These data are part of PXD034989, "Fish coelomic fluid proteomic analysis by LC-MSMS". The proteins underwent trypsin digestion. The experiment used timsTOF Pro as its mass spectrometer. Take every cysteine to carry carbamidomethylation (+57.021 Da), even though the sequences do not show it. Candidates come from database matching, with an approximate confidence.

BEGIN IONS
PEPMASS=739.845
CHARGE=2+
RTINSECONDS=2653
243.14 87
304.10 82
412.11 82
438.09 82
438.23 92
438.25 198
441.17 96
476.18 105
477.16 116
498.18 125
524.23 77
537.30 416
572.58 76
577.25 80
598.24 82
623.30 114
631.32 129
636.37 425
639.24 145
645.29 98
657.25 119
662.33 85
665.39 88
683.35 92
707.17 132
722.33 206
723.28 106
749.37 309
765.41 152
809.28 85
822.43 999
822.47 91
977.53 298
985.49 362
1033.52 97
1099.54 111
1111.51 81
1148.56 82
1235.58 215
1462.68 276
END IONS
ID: ESYNYGEVVQYK, secure
Molecular formula: C67H95N15O23; Intensity explained: 49%; Backbone bonds with an ion: 7 of 11; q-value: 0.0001; Measured neutral mass: 1477.675 Da
Marked peaks: 438.23 y3 | 441.17 internal-YNY | 476.18 b4-H2O | 477.16 b4-NH3 | 537.30 y4 | 623.30 y10-NH3(2+) | 636.37 y5 | 639.24 b5-H2O | 657.25 b5 | 765.41 y6 | 822.43 y7 | 985.49 y8 | 1099.54 y9